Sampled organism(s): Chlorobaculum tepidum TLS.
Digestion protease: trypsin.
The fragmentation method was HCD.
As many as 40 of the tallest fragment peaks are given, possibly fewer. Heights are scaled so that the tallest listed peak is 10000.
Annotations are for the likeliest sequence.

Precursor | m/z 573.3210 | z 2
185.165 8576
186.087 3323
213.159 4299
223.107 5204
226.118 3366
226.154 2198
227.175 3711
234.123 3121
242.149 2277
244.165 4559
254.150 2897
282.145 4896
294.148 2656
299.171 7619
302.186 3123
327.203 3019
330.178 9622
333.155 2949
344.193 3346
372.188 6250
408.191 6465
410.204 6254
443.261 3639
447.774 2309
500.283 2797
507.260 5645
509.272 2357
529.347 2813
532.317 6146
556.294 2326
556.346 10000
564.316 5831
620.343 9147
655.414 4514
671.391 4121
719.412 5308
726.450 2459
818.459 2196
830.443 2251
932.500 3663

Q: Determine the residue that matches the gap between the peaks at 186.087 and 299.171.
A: That is a gap of 113.084, so it matches leucine or isoleucine (L/I) (residue mass 113.084).

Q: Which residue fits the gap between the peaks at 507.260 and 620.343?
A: Subtraction gives 113.083, which matches the residue mass of leucine or isoleucine (L/I) (113.084).

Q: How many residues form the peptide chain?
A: Residues: 10.

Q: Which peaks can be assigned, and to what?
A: 556.35 (y5-CH4SO), 620.34 (y5), 299.17 (b3), 408.19 (y3), 410.20 (b4-NH3), 564.32 (precursor-H2O²⁺), 507.26 (y4), 719.41 (y6), 282.15 (b3-NH3), 655.41 (y6-CH4SO), 443.26 (y4-CH4SO), 344.19 (y3-CH4SO), 186.09 (b2), 327.20 (internal LVN), 294.15 (y2), 509.27 (b5-NH3), 830.44 (y7-NH3)

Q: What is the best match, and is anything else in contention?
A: QGLQVLVNM[Oxidation]K
Confidence in the match: 0.99

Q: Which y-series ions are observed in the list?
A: y2, y3, y4, y5 and y6.

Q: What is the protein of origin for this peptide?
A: Glutamate synthase [NADPH] large chain (gltB, Q8KFC6), residues 42 to 51.

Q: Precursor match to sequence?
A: Calc. m/z 573.3210, error 0.0 ppm.